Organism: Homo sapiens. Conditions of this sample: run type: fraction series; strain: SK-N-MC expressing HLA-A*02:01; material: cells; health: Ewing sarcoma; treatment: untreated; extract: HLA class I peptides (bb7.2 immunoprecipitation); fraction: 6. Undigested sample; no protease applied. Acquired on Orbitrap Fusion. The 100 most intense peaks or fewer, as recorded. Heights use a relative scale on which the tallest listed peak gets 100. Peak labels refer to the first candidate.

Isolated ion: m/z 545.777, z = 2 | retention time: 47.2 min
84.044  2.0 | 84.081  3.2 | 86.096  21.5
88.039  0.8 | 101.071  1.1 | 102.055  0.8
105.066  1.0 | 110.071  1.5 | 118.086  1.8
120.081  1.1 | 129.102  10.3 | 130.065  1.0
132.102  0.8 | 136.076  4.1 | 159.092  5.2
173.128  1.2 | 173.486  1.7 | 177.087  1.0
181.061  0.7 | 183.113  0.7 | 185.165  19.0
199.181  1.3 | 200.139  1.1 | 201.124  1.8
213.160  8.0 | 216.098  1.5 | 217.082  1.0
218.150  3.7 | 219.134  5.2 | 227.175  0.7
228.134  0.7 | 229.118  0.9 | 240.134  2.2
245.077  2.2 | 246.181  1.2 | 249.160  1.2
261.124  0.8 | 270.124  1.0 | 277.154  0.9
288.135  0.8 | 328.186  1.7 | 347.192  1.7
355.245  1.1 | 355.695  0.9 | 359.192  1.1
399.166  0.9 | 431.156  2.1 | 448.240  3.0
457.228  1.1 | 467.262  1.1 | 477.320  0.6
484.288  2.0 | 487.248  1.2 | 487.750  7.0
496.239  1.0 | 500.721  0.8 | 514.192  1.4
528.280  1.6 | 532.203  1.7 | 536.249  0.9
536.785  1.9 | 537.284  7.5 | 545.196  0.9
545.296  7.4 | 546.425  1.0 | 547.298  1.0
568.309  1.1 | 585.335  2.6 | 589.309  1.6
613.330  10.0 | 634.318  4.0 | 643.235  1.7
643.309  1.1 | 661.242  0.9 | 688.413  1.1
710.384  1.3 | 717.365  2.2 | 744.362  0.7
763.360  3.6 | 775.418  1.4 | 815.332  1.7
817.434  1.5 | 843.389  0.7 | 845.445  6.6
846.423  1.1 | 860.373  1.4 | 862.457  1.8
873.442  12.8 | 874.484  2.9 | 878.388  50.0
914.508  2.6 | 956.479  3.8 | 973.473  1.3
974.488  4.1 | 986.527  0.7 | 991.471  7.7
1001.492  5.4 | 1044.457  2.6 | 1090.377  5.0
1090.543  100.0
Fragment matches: 218.150 y2 +KA, 347.192 y3 +E, 448.240 y4 +T, 634.318 y5 +W, 763.360 y6 +E, 878.388 y7 +D, 991.471 y8 +I, 496.239 y8^2, 213.160 b2 +VI, 328.186 b3 +D, 457.228 b4 +E, 643.309 b5 +W, 744.362 b6 +T, 1001.492 b8 +EK, 200.139 y2-H2O, 201.124 y2-NH3, 860.373 y7-H2O, 185.165 a2, 1090.543 precursor, 359.192 internal TEK, 431.156 internal DEW, 532.203 internal DEWT, 84.044 immonium E-H2O, 84.081 immonium K-NH3, 86.096 immonium L/I, 88.039 immonium D, 102.055 immonium E, 159.092 immonium W
Candidate: VIDEWTEKA (very strong, 99%)
Modifications: none
Molecular formula: C49H75N11O17
Theoretical neutral mass: 1089.5342 Da
Cleavages seen: 8 of 8
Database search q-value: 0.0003
Protein: Nesprin-2 (SYNE2, Q8WXH0)
Protein's organism: Homo sapiens
Residues the ladder does not order: none
Likely co-fragmented peptide: RVVEEPYTV/2 at m/z 546.29, with 118.086 y1, 219.134 y2, 355.245 b3, 484.288 b4, 613.330 b5, 710.384 b6, 873.442 b7, 974.488 b8